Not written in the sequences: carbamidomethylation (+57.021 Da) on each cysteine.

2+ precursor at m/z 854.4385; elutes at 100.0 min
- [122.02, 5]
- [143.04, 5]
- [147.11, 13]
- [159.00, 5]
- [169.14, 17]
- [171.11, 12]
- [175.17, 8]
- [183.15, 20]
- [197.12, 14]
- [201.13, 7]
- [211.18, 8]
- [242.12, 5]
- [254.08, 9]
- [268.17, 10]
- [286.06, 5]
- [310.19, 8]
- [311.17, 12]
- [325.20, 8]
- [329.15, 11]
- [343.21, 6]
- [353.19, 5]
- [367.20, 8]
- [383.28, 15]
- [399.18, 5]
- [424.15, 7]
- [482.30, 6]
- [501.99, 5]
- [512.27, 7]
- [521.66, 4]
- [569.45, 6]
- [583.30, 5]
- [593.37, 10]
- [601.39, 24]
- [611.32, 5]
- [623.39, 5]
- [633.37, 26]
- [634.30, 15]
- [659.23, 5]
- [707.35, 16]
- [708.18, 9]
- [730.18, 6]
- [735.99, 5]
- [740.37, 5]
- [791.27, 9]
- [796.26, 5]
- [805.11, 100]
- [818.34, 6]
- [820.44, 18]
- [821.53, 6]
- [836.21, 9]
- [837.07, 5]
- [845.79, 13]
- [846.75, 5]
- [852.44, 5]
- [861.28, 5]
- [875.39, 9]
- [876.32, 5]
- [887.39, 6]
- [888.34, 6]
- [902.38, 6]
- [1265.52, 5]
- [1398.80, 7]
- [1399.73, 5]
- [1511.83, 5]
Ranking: {"VPLGDEGGYINASFIR": "99%"}
Cleavages seen: 9 of 15
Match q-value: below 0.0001
Protein match: Tyrosine-protein phosphatase non-receptor type 13 (Ptpn13, Q64512)
Precursor neutral mass: 1706.862 Da
Residues the ladder does not order: G7-Y9, N11-I15
Interpreted peaks:
  175.17 y1
  707.35 y6
  820.44 y7
  1511.83 y14
  805.11 y15(2+)
  197.12 b2
  310.19 b3
  367.20 b4
  482.30 b5
  611.32 b6
  888.34 b9
  169.14 a2
  583.30 a6
  593.37 y5 or b6-H2O
  708.18 y6 iso1
  821.53 y7 iso1

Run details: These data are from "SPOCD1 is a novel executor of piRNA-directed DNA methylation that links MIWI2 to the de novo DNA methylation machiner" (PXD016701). Species sampled: Mus musculus. The sample: material: foetal testis; time: embryonic day 16.5; genotype: wild type; treatment: benzonase; extract: anti-HA immunoprecipitation. Digest: trypsin. Setup: Orbitrap Fusion Lumos, HCD. Low-resolution MS/MS; allow 0.5 m/z on fragment masses.